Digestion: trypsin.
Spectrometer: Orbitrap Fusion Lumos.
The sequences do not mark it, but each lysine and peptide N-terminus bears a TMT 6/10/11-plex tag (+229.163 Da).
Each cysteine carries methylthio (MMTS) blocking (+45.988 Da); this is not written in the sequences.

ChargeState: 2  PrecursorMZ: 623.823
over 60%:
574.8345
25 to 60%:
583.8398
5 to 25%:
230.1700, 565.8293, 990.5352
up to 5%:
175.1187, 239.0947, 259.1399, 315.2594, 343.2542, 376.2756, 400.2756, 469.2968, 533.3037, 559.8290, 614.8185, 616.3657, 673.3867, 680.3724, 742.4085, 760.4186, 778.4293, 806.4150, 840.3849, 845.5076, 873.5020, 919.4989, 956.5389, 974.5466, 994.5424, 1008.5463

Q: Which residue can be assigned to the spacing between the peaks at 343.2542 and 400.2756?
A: The residue matching the gap of 57.0214 is glycine (G), residue mass 57.0215.

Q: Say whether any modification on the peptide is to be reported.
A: Yes, as follows: phosphorylation on S3.

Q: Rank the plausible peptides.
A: LGS[Phospho]FGSITR (confidence 99%)

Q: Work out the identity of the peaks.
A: y1 (175.1187); intact tag (230.1700); y2-NH3 (259.1399); a1 (315.2594); b1 (343.2542); b2 (400.2756); b3-H3PO4 (469.2968); y5 (533.3037); precursor-H3PO4(2+) (574.8345); precursor-H2O(2+) (614.8185); b4-H3PO4 (616.3657); b5-H3PO4 (673.3867); y6 (680.3724); b6-H3PO4 (760.4186); y8-H3PO4 (806.4150); b6-H2O (840.3849); b7-H3PO4 (873.5020); b8-H3PO4 (974.5466)

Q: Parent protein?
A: Filamin-C (Flnc, Q8VHX6), residues 2232 to 2240.